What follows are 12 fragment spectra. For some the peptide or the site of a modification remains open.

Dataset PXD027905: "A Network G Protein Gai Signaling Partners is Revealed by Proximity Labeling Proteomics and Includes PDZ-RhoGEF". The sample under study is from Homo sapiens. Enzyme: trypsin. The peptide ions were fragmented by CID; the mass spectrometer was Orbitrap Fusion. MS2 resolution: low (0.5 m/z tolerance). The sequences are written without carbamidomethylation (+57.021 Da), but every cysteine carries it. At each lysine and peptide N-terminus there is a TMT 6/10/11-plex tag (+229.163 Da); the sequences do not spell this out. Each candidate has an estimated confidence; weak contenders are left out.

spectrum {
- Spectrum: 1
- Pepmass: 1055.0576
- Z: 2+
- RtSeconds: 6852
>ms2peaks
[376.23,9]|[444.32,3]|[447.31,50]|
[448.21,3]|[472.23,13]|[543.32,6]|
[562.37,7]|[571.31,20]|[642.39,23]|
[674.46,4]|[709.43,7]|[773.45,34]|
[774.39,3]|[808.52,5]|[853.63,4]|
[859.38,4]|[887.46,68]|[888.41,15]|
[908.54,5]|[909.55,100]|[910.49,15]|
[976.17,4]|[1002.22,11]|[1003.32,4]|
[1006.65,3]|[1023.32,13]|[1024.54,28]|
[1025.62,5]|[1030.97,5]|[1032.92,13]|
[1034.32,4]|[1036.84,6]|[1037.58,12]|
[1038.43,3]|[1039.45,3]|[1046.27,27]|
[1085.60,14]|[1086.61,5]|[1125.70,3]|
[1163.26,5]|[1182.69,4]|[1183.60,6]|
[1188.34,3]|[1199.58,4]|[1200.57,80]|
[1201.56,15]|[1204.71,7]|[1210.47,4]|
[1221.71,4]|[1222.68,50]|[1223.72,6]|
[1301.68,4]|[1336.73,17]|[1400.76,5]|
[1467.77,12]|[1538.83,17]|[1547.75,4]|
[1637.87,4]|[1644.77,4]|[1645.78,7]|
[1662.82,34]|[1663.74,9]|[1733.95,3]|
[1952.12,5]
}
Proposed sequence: not identified

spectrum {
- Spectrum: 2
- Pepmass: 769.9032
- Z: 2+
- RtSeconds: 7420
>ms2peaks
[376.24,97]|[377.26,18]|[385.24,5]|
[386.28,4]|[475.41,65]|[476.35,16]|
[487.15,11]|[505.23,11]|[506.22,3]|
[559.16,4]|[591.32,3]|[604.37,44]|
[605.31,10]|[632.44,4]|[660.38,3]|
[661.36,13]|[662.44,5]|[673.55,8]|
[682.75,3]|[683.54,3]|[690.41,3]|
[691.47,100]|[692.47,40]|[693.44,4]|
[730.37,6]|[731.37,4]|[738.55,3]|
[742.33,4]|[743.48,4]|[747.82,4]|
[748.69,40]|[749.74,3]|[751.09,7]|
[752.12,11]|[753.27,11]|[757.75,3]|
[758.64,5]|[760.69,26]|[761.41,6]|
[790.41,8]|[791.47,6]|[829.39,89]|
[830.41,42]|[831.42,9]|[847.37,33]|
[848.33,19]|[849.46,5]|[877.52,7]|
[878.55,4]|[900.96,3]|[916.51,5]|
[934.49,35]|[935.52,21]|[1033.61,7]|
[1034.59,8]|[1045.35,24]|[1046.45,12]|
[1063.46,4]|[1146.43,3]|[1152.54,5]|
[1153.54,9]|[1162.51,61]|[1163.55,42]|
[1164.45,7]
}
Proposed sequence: no confident match

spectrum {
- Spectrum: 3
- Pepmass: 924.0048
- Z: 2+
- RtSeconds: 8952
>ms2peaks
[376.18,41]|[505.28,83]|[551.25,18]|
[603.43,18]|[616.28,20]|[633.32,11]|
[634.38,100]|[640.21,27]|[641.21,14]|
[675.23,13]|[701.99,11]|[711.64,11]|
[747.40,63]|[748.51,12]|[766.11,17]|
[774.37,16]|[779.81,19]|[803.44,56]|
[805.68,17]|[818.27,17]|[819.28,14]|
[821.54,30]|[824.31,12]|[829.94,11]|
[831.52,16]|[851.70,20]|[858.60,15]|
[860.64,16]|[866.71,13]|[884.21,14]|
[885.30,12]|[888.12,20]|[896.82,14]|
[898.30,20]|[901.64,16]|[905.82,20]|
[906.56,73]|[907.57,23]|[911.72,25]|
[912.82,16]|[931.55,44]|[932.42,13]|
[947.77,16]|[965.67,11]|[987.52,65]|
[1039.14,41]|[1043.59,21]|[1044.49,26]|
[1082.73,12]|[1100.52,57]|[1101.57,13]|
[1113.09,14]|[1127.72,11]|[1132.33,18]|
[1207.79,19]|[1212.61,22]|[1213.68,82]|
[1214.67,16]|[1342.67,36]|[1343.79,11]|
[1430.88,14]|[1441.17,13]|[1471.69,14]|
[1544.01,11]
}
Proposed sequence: M[Oxidation]RLTHCGLQEK, favoured
Peak identities: y1 376.18, y3 633.32, y5 803.44, y7 1100.52, b4 747.40, b6 1044.49, b9 1342.67, b10 1471.69, y3-NH3 616.28, y2 or a2 505.28, b7++ or y7++ 551.25, b4 M+1 748.51, b9 M+1 1343.79

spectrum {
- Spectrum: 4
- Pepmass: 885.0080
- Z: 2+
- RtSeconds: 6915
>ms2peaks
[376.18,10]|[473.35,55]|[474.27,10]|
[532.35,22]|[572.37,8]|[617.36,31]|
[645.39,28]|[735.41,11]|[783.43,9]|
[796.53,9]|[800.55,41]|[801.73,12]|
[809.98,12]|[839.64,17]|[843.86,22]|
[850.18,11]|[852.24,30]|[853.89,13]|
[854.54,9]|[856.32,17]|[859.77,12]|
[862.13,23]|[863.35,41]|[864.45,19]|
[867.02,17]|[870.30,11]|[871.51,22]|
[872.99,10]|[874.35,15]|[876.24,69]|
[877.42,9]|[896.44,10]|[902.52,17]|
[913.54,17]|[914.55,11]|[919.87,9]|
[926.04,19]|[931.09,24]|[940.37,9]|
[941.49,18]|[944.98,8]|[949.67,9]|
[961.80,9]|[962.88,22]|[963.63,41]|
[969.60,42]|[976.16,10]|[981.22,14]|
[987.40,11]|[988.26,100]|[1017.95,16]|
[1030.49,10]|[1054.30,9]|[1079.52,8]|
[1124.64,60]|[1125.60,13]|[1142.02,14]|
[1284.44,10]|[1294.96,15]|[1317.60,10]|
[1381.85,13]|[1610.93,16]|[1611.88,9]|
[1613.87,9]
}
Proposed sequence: unassigned

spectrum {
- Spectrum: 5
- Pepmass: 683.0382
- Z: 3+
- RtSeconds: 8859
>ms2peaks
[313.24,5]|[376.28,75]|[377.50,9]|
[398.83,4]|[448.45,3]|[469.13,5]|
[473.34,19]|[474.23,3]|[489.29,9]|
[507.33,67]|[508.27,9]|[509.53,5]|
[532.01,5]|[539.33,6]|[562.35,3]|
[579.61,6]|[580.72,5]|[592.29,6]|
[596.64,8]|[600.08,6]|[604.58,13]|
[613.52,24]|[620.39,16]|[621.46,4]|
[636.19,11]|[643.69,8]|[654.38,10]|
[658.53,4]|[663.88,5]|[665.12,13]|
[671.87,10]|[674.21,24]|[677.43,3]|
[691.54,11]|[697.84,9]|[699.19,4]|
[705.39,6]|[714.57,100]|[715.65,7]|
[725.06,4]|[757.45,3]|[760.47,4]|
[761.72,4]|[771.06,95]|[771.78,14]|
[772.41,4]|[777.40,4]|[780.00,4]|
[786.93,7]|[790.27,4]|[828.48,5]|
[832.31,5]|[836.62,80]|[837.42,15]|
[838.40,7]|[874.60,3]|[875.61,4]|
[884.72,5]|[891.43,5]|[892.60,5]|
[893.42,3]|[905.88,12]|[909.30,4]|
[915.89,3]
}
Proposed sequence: DLGYVVEGYMALMK, favoured
Peak identities: y1 376.28, y2 507.33, y3 620.39, y4 691.54, y9++ 636.19, b5 777.40, b9++ 613.52, b11++ 714.57, b12++ 771.06, b13++ 836.62, y2-H2O 489.29, b9-H2O++ 604.58, y2 M+1 508.27, y3 M+1 621.46

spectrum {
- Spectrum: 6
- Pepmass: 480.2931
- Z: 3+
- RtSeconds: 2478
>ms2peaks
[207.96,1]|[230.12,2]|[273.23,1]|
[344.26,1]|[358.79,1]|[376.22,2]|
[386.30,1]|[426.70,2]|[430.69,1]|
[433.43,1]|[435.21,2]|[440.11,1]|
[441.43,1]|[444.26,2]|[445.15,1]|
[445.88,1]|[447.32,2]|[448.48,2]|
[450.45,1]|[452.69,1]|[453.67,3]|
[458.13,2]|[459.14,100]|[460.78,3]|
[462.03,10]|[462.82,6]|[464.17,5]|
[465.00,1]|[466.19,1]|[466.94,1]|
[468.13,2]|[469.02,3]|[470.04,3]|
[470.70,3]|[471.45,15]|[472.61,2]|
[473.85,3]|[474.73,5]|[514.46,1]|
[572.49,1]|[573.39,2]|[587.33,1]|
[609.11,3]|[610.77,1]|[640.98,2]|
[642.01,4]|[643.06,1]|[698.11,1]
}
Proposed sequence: no confident match

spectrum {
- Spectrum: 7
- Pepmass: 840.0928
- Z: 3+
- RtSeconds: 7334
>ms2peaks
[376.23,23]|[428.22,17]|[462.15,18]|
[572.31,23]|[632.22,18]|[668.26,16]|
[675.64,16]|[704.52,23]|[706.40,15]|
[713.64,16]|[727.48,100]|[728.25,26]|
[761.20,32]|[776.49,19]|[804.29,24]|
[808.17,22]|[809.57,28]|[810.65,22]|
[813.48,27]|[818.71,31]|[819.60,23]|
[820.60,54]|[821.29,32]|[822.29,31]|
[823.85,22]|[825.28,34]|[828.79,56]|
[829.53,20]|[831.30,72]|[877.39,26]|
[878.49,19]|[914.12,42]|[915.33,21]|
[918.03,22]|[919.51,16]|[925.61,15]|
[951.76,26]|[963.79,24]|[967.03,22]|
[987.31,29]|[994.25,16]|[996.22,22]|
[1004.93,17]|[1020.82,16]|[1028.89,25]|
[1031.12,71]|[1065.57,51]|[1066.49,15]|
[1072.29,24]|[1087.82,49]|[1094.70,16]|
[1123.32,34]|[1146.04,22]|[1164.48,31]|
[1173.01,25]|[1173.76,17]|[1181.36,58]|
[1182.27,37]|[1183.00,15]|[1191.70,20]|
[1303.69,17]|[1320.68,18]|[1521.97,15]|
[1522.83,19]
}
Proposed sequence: TMNNFLDREQYGQYALAVR, favoured
Peak identities: y7 820.60, y8 877.39, y12++ 727.48, y17++ 1028.89, y18++ 1094.70, b2 462.15, b7 1065.57, b11++ 821.29, b13++ 914.12, b15++ 1031.12, b16++ 1087.82, b17++ 1123.32, b18++ 1173.01, y8 M+1 878.49, b7 M+1 1066.49

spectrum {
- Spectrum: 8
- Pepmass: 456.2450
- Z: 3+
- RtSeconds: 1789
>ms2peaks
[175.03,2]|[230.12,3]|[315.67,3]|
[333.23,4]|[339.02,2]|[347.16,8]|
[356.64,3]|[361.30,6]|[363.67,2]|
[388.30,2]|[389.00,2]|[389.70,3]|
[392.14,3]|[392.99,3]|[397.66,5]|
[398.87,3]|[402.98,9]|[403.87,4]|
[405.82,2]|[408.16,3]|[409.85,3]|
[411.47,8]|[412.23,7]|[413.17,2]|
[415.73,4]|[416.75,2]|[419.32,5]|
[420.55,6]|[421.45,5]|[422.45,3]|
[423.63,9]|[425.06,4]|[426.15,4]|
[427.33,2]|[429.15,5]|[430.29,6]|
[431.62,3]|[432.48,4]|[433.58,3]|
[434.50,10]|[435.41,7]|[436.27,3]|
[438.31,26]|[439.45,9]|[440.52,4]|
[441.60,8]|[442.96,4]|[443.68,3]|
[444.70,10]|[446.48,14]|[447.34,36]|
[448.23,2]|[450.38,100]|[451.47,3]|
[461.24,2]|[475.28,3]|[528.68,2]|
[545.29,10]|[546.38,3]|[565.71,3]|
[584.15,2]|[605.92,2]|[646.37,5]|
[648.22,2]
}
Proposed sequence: HGCHTVIASR, uncertain
Peak identities: y1 175.03, y3 333.23, y4 446.48, y5 545.29, y6 646.37, b5-H2O++ 402.98, p-H2O+++ 450.38, y5 M+1 546.38

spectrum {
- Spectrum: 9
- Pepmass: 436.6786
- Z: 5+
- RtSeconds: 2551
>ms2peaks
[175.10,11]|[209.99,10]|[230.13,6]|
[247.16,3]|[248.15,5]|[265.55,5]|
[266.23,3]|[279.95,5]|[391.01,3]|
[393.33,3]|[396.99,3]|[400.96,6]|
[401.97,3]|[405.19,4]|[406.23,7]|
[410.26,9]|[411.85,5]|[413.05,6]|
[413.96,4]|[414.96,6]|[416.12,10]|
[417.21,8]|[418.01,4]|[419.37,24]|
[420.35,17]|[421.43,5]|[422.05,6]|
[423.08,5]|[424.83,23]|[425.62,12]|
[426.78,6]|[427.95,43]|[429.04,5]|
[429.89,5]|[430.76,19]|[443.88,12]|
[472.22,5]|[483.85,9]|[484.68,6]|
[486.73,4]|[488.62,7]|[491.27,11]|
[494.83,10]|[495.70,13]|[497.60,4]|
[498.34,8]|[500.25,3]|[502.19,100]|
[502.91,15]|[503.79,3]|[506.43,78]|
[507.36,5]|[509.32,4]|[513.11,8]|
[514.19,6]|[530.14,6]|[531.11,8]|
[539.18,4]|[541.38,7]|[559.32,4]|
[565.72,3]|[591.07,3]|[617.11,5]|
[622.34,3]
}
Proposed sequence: none found

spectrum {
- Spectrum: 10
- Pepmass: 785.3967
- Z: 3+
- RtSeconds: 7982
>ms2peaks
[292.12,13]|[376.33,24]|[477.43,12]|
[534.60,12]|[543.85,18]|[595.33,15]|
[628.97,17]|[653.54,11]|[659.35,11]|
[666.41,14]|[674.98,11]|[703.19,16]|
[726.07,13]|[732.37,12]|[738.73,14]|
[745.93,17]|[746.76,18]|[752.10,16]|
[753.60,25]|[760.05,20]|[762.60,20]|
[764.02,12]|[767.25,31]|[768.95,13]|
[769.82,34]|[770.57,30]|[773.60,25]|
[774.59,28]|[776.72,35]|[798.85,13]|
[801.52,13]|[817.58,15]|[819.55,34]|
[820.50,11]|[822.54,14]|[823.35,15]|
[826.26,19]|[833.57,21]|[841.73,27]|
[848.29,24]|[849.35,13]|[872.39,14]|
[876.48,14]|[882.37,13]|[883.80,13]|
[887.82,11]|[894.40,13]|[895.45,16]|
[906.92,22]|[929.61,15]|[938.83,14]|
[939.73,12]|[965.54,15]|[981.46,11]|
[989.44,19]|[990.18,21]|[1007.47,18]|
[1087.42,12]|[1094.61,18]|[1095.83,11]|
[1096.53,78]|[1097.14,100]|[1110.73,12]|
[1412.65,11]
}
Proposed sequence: not identified

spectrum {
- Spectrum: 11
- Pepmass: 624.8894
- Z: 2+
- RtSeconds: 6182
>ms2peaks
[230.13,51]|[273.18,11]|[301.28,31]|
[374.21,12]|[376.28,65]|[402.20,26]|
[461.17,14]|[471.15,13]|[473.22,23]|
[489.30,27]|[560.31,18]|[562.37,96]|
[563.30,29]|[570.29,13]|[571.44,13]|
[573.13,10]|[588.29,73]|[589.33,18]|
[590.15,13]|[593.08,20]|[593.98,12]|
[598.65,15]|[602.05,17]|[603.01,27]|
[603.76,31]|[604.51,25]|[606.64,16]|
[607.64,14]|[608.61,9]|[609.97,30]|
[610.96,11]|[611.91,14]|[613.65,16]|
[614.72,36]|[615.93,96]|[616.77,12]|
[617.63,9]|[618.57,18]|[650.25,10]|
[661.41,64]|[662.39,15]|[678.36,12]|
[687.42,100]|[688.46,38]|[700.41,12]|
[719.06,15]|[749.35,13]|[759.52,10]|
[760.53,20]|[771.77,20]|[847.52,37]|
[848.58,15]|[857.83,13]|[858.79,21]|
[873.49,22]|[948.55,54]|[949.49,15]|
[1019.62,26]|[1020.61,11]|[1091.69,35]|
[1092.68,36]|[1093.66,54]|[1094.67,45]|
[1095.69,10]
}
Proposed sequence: no reliable match

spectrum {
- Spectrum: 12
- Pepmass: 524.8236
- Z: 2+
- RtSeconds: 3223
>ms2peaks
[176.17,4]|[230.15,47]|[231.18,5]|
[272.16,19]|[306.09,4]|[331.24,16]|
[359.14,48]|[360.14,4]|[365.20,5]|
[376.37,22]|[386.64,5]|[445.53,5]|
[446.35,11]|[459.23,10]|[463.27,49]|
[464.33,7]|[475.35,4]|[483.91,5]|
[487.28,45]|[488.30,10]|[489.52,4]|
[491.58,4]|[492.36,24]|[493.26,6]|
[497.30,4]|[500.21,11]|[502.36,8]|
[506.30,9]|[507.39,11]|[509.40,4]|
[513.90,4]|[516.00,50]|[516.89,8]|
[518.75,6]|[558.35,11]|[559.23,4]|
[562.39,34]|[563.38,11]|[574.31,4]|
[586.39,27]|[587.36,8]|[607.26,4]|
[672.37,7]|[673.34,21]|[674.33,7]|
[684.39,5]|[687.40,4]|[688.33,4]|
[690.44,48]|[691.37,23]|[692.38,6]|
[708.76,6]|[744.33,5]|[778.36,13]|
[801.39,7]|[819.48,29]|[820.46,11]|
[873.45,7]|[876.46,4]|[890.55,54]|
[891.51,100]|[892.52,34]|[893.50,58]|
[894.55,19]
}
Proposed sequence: unidentified